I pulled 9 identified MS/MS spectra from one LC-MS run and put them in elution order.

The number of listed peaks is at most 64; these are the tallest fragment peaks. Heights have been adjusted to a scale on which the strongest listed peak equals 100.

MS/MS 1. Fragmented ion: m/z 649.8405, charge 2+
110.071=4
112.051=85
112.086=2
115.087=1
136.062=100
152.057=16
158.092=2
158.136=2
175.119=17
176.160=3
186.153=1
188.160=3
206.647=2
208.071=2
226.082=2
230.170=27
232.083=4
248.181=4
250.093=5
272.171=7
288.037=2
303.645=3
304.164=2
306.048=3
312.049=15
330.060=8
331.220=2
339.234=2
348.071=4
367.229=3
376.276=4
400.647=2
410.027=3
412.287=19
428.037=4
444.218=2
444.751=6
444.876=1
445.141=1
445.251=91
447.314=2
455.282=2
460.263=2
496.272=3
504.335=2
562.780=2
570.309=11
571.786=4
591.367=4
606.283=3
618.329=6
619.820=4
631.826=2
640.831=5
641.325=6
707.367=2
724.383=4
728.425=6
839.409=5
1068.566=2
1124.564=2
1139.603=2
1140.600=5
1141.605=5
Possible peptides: {"[TMT6plex]-HELDDERR": "90%"}
Molecular formula: C50[13C]4H88N17[15N]O19 | Matched intensity: 15% | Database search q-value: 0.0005
Assignments:
110.071=4 = imm H
112.051=85 = none
112.086=2 = imm R-NH3
115.087=1 = none
136.062=100 = none
152.057=16 = none
158.092=2 = y1-NH3
158.136=2 = none
175.119=17 = y1
176.160=3 = none
186.153=1 = none
188.160=3 = none
206.647=2 = none
208.071=2 = none
226.082=2 = none
230.170=27 = cleaved tag
232.083=4 = none
248.181=4 = none
250.093=5 = none
272.171=7 = none
288.037=2 = none
303.645=3 = none
304.164=2 = none
306.048=3 = none
312.049=15 = none
330.060=8 = none
331.220=2 = y2
339.234=2 = a1
348.071=4 = none
367.229=3 = b1
376.276=4 = none
400.647=2 = none
410.027=3 = none
412.287=19 = none
428.037=4 = none
444.218=2 = none
444.751=6 = none
444.876=1 = none
445.141=1 = none
445.251=91 = none
447.314=2 = none
455.282=2 = none
460.263=2 = y3
496.272=3 = b2
504.335=2 = none
562.780=2 = b7++
570.309=11 = none
571.786=4 = none
591.367=4 = none
606.283=3 = none
618.329=6 = none
619.820=4 = none
631.826=2 = none
640.831=5 = precursor-H2O++
641.325=6 = precursor-NH3++
707.367=2 = none
724.383=4 = b4
728.425=6 = none
839.409=5 = b5
1068.566=2 = none
1124.564=2 = none
1139.603=2 = none
1140.600=5 = none
1141.605=5 = none

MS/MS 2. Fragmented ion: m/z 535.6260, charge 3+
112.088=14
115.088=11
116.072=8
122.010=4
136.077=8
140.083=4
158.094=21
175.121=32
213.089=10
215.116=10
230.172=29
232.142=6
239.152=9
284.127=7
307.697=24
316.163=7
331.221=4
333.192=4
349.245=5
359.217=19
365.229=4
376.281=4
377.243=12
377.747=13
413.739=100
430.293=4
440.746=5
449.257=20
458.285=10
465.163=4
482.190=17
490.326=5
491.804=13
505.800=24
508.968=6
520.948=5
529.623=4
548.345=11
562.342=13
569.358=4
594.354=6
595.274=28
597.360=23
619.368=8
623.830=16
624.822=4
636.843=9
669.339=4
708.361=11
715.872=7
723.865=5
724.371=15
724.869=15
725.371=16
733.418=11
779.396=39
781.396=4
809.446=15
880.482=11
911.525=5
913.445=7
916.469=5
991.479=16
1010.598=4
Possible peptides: {"[+229.1629]-EVRPDAIIC[+45.9877]TGR": "90%"}
Assignments:
112.088=14 = imm R-NH3
115.088=11 = none
116.072=8 = none
122.010=4 = none
136.077=8 = none
140.083=4 = none
158.094=21 = y1-NH3
175.121=32 = y1
213.089=10 = int(PD)
215.116=10 = y2-NH3
230.172=29 = cleaved tag
232.142=6 = y2
239.152=9 = none
284.127=7 = int(PDA)
307.697=24 = b3++
316.163=7 = y3-NH3
331.221=4 = a1
333.192=4 = y3
349.245=5 = none
359.217=19 = b1
365.229=4 = none
376.281=4 = none
377.243=12 = none
377.747=13 = none
413.739=100 = b5++
430.293=4 = a2
440.746=5 = b6-NH3++
449.257=20 = b6++
458.285=10 = b2
465.163=4 = y4-NH3
482.190=17 = y4
490.326=5 = none
491.804=13 = none
505.800=24 = b7++
508.968=6 = none
520.948=5 = none
529.623=4 = precursor-H2O+++
548.345=11 = none
562.342=13 = b8++
569.358=4 = none
594.354=6 = none
595.274=28 = y5
597.360=23 = b3-NH3
619.368=8 = none
623.830=16 = y11++
624.822=4 = none
636.843=9 = b9++
669.339=4 = none
708.361=11 = y6
715.872=7 = b11++
723.865=5 = none
724.371=15 = none
724.869=15 = none
725.371=16 = none
733.418=11 = none
779.396=39 = y7
781.396=4 = none
809.446=15 = b5-NH3
880.482=11 = b6-NH3
911.525=5 = none
913.445=7 = none
916.469=5 = none
991.479=16 = y9
1010.598=4 = b7

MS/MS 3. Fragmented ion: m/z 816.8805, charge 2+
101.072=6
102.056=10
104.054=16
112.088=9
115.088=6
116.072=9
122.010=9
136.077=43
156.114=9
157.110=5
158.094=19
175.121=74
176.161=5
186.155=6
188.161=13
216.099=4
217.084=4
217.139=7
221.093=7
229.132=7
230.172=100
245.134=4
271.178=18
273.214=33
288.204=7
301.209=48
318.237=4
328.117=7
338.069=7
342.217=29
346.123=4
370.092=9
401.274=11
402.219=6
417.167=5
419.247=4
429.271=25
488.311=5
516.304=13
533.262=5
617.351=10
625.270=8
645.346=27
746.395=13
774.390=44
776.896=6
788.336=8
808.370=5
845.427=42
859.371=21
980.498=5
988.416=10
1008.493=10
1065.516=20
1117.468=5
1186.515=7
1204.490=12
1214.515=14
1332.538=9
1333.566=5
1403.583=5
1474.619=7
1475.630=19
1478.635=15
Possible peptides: {"[+229.1629]-AQSEEAYGC[+45.9877]MLR": "90%"}
Assignments:
101.072=6 = imm Q
102.056=10 = imm E
104.054=16 = imm M
112.088=9 = imm R-NH3
115.088=6 = none
116.072=9 = none
122.010=9 = none
136.077=43 = imm Y
156.114=9 = none
157.110=5 = y1-H2O
158.094=19 = y1-NH3
175.121=74 = y1
176.161=5 = none
186.155=6 = none
188.161=13 = none
216.099=4 = int(QS)
217.084=4 = int(SE)
217.139=7 = int(ML-CO)
221.093=7 = int(YG)
229.132=7 = none
230.172=100 = cleaved tag
245.134=4 = int(ML)
271.178=18 = y2-NH3
273.214=33 = a1
288.204=7 = y2
301.209=48 = b1
318.237=4 = none
328.117=7 = none
338.069=7 = int(GC[+45.9877]M)
342.217=29 = none
346.123=4 = none
370.092=9 = int(YGC[+45.9877])
401.274=11 = a2
402.219=6 = y3-NH3
417.167=5 = int(SEEA)
419.247=4 = y3
429.271=25 = b2
488.311=5 = a3
516.304=13 = b3
533.262=5 = none
617.351=10 = a4
625.270=8 = y5
645.346=27 = b4
746.395=13 = a5
774.390=44 = b5
776.896=6 = none
788.336=8 = y6
808.370=5 = precursor-NH3++
845.427=42 = b6
859.371=21 = y7
980.498=5 = a7
988.416=10 = y8
1008.493=10 = b7
1065.516=20 = b8
1117.468=5 = y9
1186.515=7 = a9
1204.490=12 = y10
1214.515=14 = b9
1332.538=9 = none
1333.566=5 = none
1403.583=5 = none
1474.619=7 = none
1475.630=19 = none
1478.635=15 = none

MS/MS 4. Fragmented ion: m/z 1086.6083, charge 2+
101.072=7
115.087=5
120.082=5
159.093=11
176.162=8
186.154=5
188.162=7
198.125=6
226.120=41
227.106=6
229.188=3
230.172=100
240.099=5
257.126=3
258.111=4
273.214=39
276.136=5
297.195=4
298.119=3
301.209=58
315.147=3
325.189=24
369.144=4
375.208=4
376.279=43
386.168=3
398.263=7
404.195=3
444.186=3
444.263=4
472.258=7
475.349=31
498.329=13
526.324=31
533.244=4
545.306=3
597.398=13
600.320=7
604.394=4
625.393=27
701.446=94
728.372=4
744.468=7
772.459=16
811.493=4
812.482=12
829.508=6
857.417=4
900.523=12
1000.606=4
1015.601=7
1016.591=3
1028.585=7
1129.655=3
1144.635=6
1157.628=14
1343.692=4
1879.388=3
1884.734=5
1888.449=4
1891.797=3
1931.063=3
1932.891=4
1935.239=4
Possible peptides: {"[TMT6plex]-APQVFQQEWQPEVK[TMT6plex]": "99%"}
Molecular formula: C95[13C]8H156N22[15N]2O27 | Matched intensity: 87% | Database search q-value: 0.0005
Assignments:
101.072=7 = imm Q
115.087=5 = none
120.082=5 = imm F
159.093=11 = imm W
176.162=8 = none
186.154=5 = none
188.162=7 = none
198.125=6 = int(PQ-CO)
226.120=41 = int(PQ)
227.106=6 = int(PE)
229.188=3 = none
230.172=100 = cleaved tag
240.099=5 = int(QE-H2O)
257.126=3 = int(QQ)
258.111=4 = int(QE)
273.214=39 = a1
276.136=5 = int(FQ)
297.195=4 = none
298.119=3 = none
301.209=58 = b1
315.147=3 = int(WQ)
325.189=24 = int(PQV)
369.144=4 = none
375.208=4 = int(QVF)
376.279=43 = y1
386.168=3 = int(QQE)
398.263=7 = b2
404.195=3 = int(FQQ)
444.186=3 = none
444.263=4 = none
472.258=7 = int(PQVF)
475.349=31 = y2
498.329=13 = a3
526.324=31 = b3
533.244=4 = int(FQQE)
545.306=3 = none
597.398=13 = a4
600.320=7 = int(PQVFQ)
604.394=4 = y3
625.393=27 = b4
701.446=94 = y4
728.372=4 = none
744.468=7 = a5
772.459=16 = b5
811.493=4 = y5-H2O
812.482=12 = y5-NH3
829.508=6 = y5
857.417=4 = none
900.523=12 = b6
1000.606=4 = none
1015.601=7 = none
1016.591=3 = none
1028.585=7 = b7
1129.655=3 = none
1144.635=6 = y7
1157.628=14 = b8
1343.692=4 = none
1879.388=3 = none
1884.734=5 = none
1888.449=4 = none
1891.797=3 = none
1931.063=3 = none
1932.891=4 = none
1935.239=4 = none

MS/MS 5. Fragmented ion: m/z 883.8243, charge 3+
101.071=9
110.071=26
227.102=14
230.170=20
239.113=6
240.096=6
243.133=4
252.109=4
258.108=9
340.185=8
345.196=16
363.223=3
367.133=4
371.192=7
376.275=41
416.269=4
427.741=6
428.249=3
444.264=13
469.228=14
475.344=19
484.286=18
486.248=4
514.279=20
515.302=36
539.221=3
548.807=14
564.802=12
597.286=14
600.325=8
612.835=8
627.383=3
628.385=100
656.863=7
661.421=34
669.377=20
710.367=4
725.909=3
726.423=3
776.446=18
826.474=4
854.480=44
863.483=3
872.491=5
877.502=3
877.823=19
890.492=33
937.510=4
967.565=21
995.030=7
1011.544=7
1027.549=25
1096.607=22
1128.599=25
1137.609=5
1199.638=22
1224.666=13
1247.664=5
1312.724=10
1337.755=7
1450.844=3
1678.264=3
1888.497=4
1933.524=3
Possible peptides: {"[TMT6plex]-DVALPEIEQLLATHNDWVK[TMT6plex]": "90%"}
Molecular formula: C115[13C]8H195N27[15N]2O35 | Matched intensity: 86% | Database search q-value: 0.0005
Assignments:
101.071=9 = imm Q
110.071=26 = imm H
227.102=14 = int(PE)
230.170=20 = cleaved tag
239.113=6 = int(TH)
240.096=6 = int(EQ-H2O)
243.133=4 = int(EI)
252.109=4 = int(HN)
258.108=9 = int(EQ)
340.185=8 = int(LPE)
345.196=16 = b1
363.223=3 = none
367.133=4 = int(HND)
371.192=7 = int(IEQ)
376.275=41 = y1
416.269=4 = a2
427.741=6 = none
428.249=3 = none
444.264=13 = b2
469.228=14 = int(PEIE)
475.344=19 = y2
484.286=18 = none
486.248=4 = none
514.279=20 = y6++
515.302=36 = b3
539.221=3 = none
548.807=14 = none
564.802=12 = y7++
597.286=14 = int(PEIEQ)
600.325=8 = y8++
612.835=8 = none
627.383=3 = none
628.385=100 = b4
656.863=7 = y9++
661.421=34 = y3
669.377=20 = none
710.367=4 = int(PEIEQL)
725.909=3 = none
726.423=3 = none
776.446=18 = y4
826.474=4 = none
854.480=44 = b6
863.483=3 = none
872.491=5 = none
877.502=3 = none
877.823=19 = precursor-H2O+++
890.492=33 = y5
937.510=4 = b15++
967.565=21 = b7
995.030=7 = b16++
1011.544=7 = y15++
1027.549=25 = y6
1096.607=22 = b8
1128.599=25 = y7
1137.609=5 = b18++
1199.638=22 = y8
1224.666=13 = b9
1247.664=5 = none
1312.724=10 = y9
1337.755=7 = b10
1450.844=3 = b11
1678.264=3 = none
1888.497=4 = none
1933.524=3 = none

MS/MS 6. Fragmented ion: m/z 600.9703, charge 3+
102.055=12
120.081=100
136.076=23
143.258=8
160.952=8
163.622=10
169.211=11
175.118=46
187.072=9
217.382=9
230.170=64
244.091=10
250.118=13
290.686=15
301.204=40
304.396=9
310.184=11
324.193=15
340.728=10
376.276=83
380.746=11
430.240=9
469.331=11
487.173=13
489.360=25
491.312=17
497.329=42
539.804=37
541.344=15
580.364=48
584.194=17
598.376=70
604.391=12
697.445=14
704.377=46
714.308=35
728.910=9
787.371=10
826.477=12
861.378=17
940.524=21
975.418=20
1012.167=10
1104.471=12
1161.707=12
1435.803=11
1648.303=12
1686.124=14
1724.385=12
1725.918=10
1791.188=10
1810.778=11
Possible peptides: {"[+229.1629]-APVTVENFLNYC[+45.9877]R": "90%"}
Assignments:
102.055=12 = imm E
120.081=100 = imm F
136.076=23 = imm Y
143.258=8 = none
160.952=8 = none
163.622=10 = none
169.211=11 = none
175.118=46 = y1
187.072=9 = none
217.382=9 = none
230.170=64 = cleaved tag
244.091=10 = y3++
250.118=13 = none
290.686=15 = none
301.204=40 = b1
304.396=9 = none
310.184=11 = none
324.193=15 = none
340.728=10 = none
376.276=83 = none
380.746=11 = none
430.240=9 = none
469.331=11 = a3
487.173=13 = y3
489.360=25 = none
491.312=17 = none
497.329=42 = b3
539.804=37 = none
541.344=15 = none
580.364=48 = b4-H2O
584.194=17 = y4-NH3
598.376=70 = b4
604.391=12 = none
697.445=14 = b5
704.377=46 = none
714.308=35 = y5
728.910=9 = none
787.371=10 = none
826.477=12 = b6
861.378=17 = y6
940.524=21 = b7
975.418=20 = y7
1012.167=10 = none
1104.471=12 = y8
1161.707=12 = none
1435.803=11 = none
1648.303=12 = none
1686.124=14 = none
1724.385=12 = none
1725.918=10 = none
1791.188=10 = none
1810.778=11 = none

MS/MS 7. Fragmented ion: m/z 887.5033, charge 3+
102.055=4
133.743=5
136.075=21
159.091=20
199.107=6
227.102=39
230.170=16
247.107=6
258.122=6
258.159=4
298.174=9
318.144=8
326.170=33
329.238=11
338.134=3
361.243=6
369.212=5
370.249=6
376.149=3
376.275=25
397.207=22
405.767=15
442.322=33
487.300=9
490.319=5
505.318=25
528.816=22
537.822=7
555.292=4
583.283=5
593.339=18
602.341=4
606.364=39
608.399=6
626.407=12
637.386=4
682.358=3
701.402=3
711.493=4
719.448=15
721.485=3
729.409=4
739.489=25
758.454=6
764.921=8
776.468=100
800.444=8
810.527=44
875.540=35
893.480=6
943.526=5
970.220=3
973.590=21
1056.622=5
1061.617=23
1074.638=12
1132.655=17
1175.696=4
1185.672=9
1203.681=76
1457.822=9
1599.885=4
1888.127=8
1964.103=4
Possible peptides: {"[TMT6plex]-VIPSIAYTEPEVAWVGLTEK[TMT6plex]": "90%"}
Molecular formula: C119[13C]8H200N24[15N]2O35 | Matched intensity: 81% | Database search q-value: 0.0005
Assignments:
102.055=4 = imm E
133.743=5 = none
136.075=21 = imm Y
159.091=20 = imm W
199.107=6 = int(EP-CO)
227.102=39 = int(EP)
230.170=16 = cleaved tag
247.107=6 = none
258.122=6 = int(AW)
258.159=4 = none
298.174=9 = int(IPS)
318.144=8 = none
326.170=33 = int(PEV)
329.238=11 = b1
338.134=3 = none
361.243=6 = none
369.212=5 = int(PSIA)
370.249=6 = none
376.149=3 = none
376.275=25 = y1
397.207=22 = int(PEVA)
405.767=15 = none
442.322=33 = b2
487.300=9 = none
490.319=5 = none
505.318=25 = y2
528.816=22 = none
537.822=7 = none
555.292=4 = none
583.283=5 = int(PEVAW)
593.339=18 = none
602.341=4 = none
606.364=39 = y3
608.399=6 = b4-H2O
626.407=12 = b4
637.386=4 = none
682.358=3 = int(PEVAWV)
701.402=3 = none
711.493=4 = a5
719.448=15 = y4
721.485=3 = b5-H2O
729.409=4 = y11++
739.489=25 = b5
758.454=6 = y5-H2O
764.921=8 = none
776.468=100 = y5
800.444=8 = none
810.527=44 = b6
875.540=35 = y6
893.480=6 = none
943.526=5 = none
970.220=3 = none
973.590=21 = b7
1056.622=5 = b8-H2O
1061.617=23 = y7
1074.638=12 = b8
1132.655=17 = y8
1175.696=4 = none
1185.672=9 = b9-H2O
1203.681=76 = b9
1457.822=9 = y11
1599.885=4 = b13
1888.127=8 = none
1964.103=4 = none

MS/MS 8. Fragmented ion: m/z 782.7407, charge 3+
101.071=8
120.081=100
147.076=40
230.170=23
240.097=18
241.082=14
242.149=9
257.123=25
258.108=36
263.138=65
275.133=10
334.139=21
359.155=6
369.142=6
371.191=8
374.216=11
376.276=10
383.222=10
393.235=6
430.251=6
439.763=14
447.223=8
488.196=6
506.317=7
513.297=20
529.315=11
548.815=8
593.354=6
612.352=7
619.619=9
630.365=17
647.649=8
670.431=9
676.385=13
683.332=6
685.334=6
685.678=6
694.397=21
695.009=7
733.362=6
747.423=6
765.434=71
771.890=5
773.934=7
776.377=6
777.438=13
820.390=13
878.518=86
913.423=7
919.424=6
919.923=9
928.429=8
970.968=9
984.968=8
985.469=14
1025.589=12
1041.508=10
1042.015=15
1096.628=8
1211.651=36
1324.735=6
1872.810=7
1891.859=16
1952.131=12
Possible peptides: {"[TMT6plex]-YLSTALFADLFTEQELQQ": "90%"}
Molecular formula: C105[13C]4H165N22[15N]O34 | Matched intensity: 57% | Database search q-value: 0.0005
Assignments:
101.071=8 = imm Q
120.081=100 = imm F
147.076=40 = y1
230.170=23 = cleaved tag
240.097=18 = none
241.082=14 = none
242.149=9 = int(LQ)
257.123=25 = y2-H2O
258.108=36 = y2-NH3
263.138=65 = none
275.133=10 = y2
334.139=21 = int(FAD)
359.155=6 = int(TEQ)
369.142=6 = none
371.191=8 = y3-NH3
374.216=11 = none
376.276=10 = none
383.222=10 = none
393.235=6 = b1
430.251=6 = none
439.763=14 = none
447.223=8 = int(LFAD)
488.196=6 = int(TEQE)
506.317=7 = b2
513.297=20 = none
529.315=11 = none
548.815=8 = none
593.354=6 = b3
612.352=7 = none
619.619=9 = none
630.365=17 = none
647.649=8 = none
670.431=9 = none
676.385=13 = b4-H2O
683.332=6 = none
685.334=6 = none
685.678=6 = none
694.397=21 = b4
695.009=7 = none
733.362=6 = none
747.423=6 = b5-H2O
765.434=71 = b5
771.890=5 = none
773.934=7 = none
776.377=6 = none
777.438=13 = none
820.390=13 = none
878.518=86 = b6
913.423=7 = none
919.424=6 = none
919.923=9 = none
928.429=8 = none
970.968=9 = none
984.968=8 = none
985.469=14 = none
1025.589=12 = b7
1041.508=10 = none
1042.015=15 = none
1096.628=8 = b8
1211.651=36 = b9
1324.735=6 = b10
1872.810=7 = none
1891.859=16 = none
1952.131=12 = none

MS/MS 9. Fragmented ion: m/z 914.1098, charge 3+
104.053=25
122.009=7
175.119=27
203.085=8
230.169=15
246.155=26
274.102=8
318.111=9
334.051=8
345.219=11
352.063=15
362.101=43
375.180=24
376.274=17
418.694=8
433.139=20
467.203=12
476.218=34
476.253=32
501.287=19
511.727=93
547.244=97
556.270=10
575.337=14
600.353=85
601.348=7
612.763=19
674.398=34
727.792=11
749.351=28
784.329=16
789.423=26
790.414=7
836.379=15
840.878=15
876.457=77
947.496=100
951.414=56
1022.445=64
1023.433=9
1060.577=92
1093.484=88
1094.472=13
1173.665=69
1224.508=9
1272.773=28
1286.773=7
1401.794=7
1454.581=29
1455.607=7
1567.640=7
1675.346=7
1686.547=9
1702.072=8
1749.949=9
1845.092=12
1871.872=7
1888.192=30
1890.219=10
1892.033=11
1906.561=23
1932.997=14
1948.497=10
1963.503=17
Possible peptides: {"[+229.1629]-AEAVC[+45.9877]SDAAMDDIILASDVVMVAR": "90%"}
Assignments:
104.053=25 = imm M
122.009=7 = none
175.119=27 = y1
203.085=8 = int(AM)
230.169=15 = cleaved tag
246.155=26 = y2
274.102=8 = int(SDA)
318.111=9 = int(AMD)
334.051=8 = int(C[+45.9877]SD-H2O)
345.219=11 = y3
352.063=15 = int(C[+45.9877]SD)
362.101=43 = int(MDD)
375.180=24 = none
376.274=17 = none
418.694=8 = none
433.139=20 = int(AMDD)
467.203=12 = none
476.218=34 = none
476.253=32 = none
501.287=19 = b3
511.727=93 = none
547.244=97 = none
556.270=10 = none
575.337=14 = y5
600.353=85 = b4
601.348=7 = none
612.763=19 = none
674.398=34 = y6
727.792=11 = none
749.351=28 = b5
784.329=16 = none
789.423=26 = y7
790.414=7 = none
836.379=15 = b6
840.878=15 = none
876.457=77 = y8
947.496=100 = y9
951.414=56 = b7
1022.445=64 = b8
1023.433=9 = none
1060.577=92 = y10
1093.484=88 = b9
1094.472=13 = none
1173.665=69 = y11
1224.508=9 = b10
1272.773=28 = none
1286.773=7 = none
1401.794=7 = y13
1454.581=29 = b12
1455.607=7 = none
1567.640=7 = b13
1675.346=7 = none
1686.547=9 = none
1702.072=8 = none
1749.949=9 = none
1845.092=12 = none
1871.872=7 = none
1888.192=30 = none
1890.219=10 = none
1892.033=11 = none
1906.561=23 = none
1932.997=14 = none
1948.497=10 = none
1963.503=17 = none

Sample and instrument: Digestion: trypsin. Fragmentation mode: HCD.